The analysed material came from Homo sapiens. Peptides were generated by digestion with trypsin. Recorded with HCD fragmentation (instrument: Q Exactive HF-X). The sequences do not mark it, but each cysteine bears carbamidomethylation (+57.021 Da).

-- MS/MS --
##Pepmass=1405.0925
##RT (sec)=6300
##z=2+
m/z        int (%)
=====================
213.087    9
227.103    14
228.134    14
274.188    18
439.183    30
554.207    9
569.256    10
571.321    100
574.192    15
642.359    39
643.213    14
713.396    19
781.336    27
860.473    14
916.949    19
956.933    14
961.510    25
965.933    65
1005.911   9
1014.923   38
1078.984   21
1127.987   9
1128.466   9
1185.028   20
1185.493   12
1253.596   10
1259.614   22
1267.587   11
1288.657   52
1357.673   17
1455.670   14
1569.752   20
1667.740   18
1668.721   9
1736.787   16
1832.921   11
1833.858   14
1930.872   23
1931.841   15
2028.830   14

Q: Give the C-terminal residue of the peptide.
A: R (arginine).

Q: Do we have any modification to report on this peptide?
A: Modified: yes (phosphorylation on S10 and phosphorylation on S13).

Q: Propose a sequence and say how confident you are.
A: NLDPDPEPPS[Phospho]PDS[Phospho]PTETFAAPAEVR, 99%

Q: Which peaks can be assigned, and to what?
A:
274.188: y2
571.321: y5
642.359: y6
713.396: y7
860.473: y8
961.510: y9
1288.657: y12
1455.670: y13
1667.740: y15
2028.830: y18
1014.923: y18 2+
1185.493: y21 2+
228.134: b2
781.336: b7
1357.673: y13-H3PO4
1569.752: y15-H3PO4
1930.872: y18-H3PO4
965.933: y18-H3PO4 2+
1005.911: y18-H2O 2+
1078.984: y20-H3PO4 2+
1185.028: y22-H3PO4 2+
213.087: int. DP
227.103: int. PE
439.183: int. PDPE
574.192: int. PPS[Phospho]PD

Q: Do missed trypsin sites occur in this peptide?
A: Missed sites: 0.

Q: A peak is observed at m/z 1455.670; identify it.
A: m/z 1455.670 corresponds to y13, i.e. the last 13 residues (SPTETFAAPAEVR), charge 1+.